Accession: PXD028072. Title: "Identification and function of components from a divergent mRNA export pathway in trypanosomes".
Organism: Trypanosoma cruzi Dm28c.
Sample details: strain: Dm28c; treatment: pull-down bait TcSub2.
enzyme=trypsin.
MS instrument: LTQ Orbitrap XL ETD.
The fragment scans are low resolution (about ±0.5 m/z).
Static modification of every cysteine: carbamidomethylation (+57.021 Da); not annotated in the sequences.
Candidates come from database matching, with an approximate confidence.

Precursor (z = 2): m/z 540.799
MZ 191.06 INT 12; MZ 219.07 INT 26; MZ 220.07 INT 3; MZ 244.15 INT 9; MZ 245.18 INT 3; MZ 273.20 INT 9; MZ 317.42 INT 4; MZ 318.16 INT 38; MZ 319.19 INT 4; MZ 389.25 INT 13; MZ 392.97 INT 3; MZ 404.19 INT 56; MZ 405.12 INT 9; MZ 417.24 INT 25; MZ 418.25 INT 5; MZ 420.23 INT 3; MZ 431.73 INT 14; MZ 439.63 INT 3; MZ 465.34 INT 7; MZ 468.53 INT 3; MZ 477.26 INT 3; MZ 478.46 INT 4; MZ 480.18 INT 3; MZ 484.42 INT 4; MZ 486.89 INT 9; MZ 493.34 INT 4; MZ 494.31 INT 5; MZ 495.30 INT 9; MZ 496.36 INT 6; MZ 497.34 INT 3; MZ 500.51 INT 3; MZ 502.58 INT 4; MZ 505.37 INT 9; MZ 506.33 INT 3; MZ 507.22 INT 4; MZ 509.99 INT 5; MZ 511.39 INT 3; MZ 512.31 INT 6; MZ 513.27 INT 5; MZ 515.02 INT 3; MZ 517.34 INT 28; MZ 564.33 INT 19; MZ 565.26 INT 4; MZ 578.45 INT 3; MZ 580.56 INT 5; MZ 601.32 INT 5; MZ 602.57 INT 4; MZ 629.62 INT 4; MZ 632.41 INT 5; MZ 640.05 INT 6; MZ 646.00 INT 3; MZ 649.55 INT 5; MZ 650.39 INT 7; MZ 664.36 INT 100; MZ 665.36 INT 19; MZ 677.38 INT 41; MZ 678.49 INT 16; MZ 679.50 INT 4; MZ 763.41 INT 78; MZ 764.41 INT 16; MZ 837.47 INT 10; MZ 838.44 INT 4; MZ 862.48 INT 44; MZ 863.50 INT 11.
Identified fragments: 244.15 y2, 404.19 y3, 517.34 y4, 664.36 y5, 763.41 y6, 862.48 y7, 431.73 y7^2+, 505.37 y8^2+, 219.07 b2, 318.16 b3, 417.24 b4, 564.33 b5, 677.38 b6, 837.47 b7, 191.06 a2, 389.25 a4, 405.12 y3 M+1, 418.25 b4 M+1, 565.26 b5 M+1, 665.36 y5 M+1, 678.49 b6 M+1, 764.41 y6 M+1, 838.44 b7 M+1, 863.50 y7 M+1
Ranked matches:
1. AFVVFLCPK 0.99
Modified residues: only the fixed ones
Elemental formula: C53H81N11O11S
Theoretical neutral mass: 1079.5838 Da
From protein: U2 small nuclear ribonucleoprotein 40K (TCDM_00444, V5BWU6)
Residues the ladder does not order: P8-K9